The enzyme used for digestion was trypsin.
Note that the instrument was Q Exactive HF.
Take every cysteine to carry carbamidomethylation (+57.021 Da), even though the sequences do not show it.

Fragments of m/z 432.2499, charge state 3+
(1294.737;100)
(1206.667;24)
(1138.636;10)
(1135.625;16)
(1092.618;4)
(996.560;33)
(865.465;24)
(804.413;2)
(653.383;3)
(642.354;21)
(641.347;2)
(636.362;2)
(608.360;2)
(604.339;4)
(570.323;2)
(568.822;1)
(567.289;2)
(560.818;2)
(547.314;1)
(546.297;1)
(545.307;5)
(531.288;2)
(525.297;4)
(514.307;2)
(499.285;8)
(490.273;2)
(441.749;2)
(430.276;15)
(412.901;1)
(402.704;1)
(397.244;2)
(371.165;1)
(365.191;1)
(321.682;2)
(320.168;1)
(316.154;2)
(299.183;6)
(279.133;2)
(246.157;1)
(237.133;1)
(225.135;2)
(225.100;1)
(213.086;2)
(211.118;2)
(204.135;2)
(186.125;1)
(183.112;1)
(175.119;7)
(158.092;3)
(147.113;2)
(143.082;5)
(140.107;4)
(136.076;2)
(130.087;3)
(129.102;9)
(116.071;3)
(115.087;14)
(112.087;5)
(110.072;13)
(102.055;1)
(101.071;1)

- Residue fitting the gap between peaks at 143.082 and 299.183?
  The peaks are 156.101 apart, matching arginine (R) with residue mass 156.101.

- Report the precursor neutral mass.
  Computed: 1293.728 Da. Method: (m/z − 1.00728) × 3.

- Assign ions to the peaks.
  175.119 is y1+, 246.157 is y2+, 430.276 is y3+, 545.307 is y4+, 642.354 is y5+, 321.682 is y5++, 996.560 is y8+, 143.082 is b2+, 299.183 is b3+, 653.383 is b6+, 865.465 is b8+, 525.297 is b9++, 560.818 is b10++, 158.092 is y1-NH3+, 441.749 is y7-NH3++, 490.273 is y8-NH3++, 1135.625 is y9-NH3+, 1206.667 is y10-NH3+, 636.362 is b6-NH3+, 115.087 is a2+, 1294.737 is p+, 213.086 is PD internal, 567.289 is PTRPD internal, 112.087 is immonium R-NH3

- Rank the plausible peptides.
  AARPTRPDK[Propionyl]AR
Probability: 0.90
Other candidates: none found

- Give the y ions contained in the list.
  y1, y2, y3, y4, y5 and y8.

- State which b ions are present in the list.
  b2, b3, b6, b8, b9 and b10.

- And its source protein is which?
  Large ribosomal subunit protein eL15A (RPL15A, P05748), residues 39 to 49 (not unique: other genes encoding it, 1).